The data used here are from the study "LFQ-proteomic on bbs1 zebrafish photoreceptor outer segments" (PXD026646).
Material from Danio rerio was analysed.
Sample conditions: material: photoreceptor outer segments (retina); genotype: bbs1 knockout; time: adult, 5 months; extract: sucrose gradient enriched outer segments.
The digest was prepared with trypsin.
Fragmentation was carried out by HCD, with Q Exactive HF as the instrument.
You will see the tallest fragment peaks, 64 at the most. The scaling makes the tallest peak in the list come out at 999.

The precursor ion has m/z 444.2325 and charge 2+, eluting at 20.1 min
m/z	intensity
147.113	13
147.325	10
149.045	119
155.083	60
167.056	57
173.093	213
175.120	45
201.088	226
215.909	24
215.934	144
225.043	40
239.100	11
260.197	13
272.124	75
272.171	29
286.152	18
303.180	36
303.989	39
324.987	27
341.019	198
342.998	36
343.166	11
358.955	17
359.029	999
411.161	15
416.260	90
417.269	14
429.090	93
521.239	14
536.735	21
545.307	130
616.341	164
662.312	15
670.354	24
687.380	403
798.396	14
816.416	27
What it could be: {"AEAAELQR": 0.99}
Mods: none
Share of listed intensity explained: 42%
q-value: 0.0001
Source protein: Mitochondrial import inner membrane translocase subunit (timm8b, B3DGI9)
Position in protein: 19-26
Observed mass: 886.450 Da
Residues whose order the peaks leave open: none
Assignments:
y1 175.120
y2 303.180
y3 416.260
y4 545.307
y5 616.341
y6 687.380
y7 816.416
b2 201.088
b3 272.124
b4 343.166
y2-NH3 286.152
y6-NH3 670.354
a2 173.093